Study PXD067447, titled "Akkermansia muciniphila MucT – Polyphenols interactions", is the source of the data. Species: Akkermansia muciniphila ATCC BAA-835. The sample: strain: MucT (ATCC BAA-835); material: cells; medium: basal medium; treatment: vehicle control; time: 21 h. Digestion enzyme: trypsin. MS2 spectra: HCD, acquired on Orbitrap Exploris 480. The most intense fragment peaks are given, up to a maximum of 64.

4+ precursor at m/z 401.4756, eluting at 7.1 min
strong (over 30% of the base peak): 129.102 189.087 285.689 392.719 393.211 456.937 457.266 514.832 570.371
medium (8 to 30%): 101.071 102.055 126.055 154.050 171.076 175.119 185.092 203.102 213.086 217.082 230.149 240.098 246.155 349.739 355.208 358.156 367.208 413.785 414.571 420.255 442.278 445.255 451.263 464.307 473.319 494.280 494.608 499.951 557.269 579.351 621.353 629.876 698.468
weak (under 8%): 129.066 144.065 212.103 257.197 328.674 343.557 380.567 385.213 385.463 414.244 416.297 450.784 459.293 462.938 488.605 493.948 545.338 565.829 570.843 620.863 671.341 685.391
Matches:
- SEQTETTKKPGLRK (99%)
Monoisotopic mass: 1601.8737 Da | Intensity explained: 50% | Bonds covered: 10 of 13 | Protein match: Small ribosomal subunit protein uS17 (rpsQ, B2UMT0) | Observed mass: 1601.873 Da | Residues whose order the peaks leave open: S1-E2, L12-K14
Annotation: {"y3": 416.297, "y4": 473.319, "y5": 570.371, "y5(2+)": 285.689, "y6": 698.468, "y6(2+)": 349.739, "y7(2+)": 413.785, "y8(2+)": 464.307, "y9(2+)": 514.832, "y9(3+)": 343.557, "y10(2+)": 579.351, "y11(2+)": 629.876, "y11(3+)": 420.255, "y12(3+)": 462.938, "b2": 217.082, "y1-H2O": 129.102, "y10-NH3(2+)": 570.843, "y12-NH3(2+)": 685.391, "b10-NH3(2+)": 557.269, "a2": 189.087, "TT-H2O internal": 185.092, "TT internal": 203.102, "TK internal": 230.149, "KK internal": 257.197, "TTKK internal": 459.293, "immonium Q": 101.071, "immonium E": 102.055}